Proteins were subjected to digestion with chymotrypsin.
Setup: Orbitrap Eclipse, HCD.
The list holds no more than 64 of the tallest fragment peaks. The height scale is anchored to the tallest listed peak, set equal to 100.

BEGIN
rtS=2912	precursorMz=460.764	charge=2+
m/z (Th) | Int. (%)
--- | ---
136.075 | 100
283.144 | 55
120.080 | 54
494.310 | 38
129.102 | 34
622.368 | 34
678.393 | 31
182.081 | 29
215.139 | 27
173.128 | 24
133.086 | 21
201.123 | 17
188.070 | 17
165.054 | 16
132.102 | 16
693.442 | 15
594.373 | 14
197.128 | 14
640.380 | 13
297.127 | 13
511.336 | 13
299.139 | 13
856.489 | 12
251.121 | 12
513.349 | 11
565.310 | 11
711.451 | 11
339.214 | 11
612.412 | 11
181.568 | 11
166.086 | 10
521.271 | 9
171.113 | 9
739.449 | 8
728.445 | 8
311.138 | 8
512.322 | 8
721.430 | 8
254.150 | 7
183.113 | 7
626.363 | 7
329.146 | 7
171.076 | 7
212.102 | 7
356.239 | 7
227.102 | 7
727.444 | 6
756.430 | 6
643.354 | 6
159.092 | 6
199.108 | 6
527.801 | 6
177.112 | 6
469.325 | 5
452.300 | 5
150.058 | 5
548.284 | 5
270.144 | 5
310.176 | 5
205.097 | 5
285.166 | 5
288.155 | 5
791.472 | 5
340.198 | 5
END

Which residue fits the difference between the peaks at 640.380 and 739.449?
The step is 99.069; valine (V) has residue mass 99.068 and matches it.

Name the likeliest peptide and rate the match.
1. ELLRQVY (prob. 98%)

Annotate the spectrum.
136.075 immonium Y, 182.081 y1, 215.139 a2, 494.310 b4-H2O, 511.336 internal LLRQ, 512.322 b4, 548.284 y4-NH3, 565.310 y4, 622.368 b5-H2O, 640.380 b5, 678.393 y5, 711.451 a6, 721.430 b6-H2O, 739.449 b6, 791.472 y6

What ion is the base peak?
m/z: 136.075 | Ion: immonium Y | Description: the immonium ion of tyrosine

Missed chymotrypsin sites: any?
Missed sites: 2, after L2 and L3.

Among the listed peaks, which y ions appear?
y1, y4, y5 and y6.

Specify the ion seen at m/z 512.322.
mz=512.322; ion=b4; description=the first 4 residues (ELLR), charge 1+